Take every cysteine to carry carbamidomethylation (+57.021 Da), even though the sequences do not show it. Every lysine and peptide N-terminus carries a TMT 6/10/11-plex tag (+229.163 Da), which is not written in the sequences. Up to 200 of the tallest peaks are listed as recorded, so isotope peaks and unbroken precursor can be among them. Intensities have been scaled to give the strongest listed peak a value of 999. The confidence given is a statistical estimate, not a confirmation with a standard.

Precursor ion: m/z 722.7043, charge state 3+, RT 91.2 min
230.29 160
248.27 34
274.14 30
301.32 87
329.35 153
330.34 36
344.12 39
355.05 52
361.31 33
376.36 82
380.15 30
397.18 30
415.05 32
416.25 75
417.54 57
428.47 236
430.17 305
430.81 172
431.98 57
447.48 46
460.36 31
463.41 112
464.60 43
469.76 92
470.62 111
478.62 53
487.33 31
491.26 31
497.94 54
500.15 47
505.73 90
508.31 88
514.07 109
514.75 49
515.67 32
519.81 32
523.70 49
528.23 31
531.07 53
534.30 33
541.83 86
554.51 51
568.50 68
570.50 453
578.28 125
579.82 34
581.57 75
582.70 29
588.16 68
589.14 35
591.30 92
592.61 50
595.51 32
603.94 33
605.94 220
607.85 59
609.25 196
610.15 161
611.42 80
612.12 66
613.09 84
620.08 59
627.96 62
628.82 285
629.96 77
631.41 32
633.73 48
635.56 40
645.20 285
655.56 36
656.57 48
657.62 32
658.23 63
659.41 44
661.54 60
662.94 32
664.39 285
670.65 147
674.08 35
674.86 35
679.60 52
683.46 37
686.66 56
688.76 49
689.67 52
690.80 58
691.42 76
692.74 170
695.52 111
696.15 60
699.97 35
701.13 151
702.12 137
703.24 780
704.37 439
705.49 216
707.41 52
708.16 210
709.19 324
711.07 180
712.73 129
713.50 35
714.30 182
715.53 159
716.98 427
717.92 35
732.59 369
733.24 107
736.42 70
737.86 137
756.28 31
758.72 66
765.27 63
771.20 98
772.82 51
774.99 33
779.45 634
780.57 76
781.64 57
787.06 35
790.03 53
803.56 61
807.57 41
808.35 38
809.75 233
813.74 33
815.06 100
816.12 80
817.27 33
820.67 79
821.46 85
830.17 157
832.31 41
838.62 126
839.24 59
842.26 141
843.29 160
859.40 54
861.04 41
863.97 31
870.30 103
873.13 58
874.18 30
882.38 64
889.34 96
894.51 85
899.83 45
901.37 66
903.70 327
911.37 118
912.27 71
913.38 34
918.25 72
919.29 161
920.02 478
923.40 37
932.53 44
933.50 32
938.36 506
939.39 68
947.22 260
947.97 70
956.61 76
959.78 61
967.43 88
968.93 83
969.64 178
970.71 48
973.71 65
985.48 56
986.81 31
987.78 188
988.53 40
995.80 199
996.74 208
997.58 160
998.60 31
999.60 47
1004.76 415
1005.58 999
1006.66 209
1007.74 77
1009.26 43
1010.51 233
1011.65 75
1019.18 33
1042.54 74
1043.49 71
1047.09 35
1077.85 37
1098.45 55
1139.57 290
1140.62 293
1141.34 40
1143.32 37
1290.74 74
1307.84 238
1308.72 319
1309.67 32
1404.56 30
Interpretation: VVCDRPAPGGW[Trp->Kynurenin]ETFSVR
ID confidence: more likely than not, 80%
Competing matches: none of these - less likely, 20%
Peak identities: a1+ 301.32; b1+ 329.35; y3+ 361.31; b2+ 428.47; b5++ 430.17; y4+ 508.31; y10++ 570.50; b9++ or y5-H2O+ 591.30; y11++ 605.94; y5+ 609.25; b4+ 703.24; b4+ 13C 704.37; precursor-H2O+++ 716.98; y13++ 732.59; b12++ 779.45; b13++ 830.17; y15++ 870.30; b14++ 903.70; b15++ 947.22; b6+ 956.61; y8+ 985.48; b16-H2O++ 987.78; b16++ 996.74; b7-NH3+ 1010.51; b7-NH3+ 13C 1011.65; y9+ 1042.54; y10+ 1139.57; y12+ 1307.84

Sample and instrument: Species: Paratrimastix pyriformis. Sample details: material: cells; tmt channels: differential centrifugation subcellular fractions (LOPIT). Peptides were produced with trypsin as the protease. Which instrument and fragmentation? Orbitrap Fusion and CID. Fragment m/z values are accurate only to about 0.5.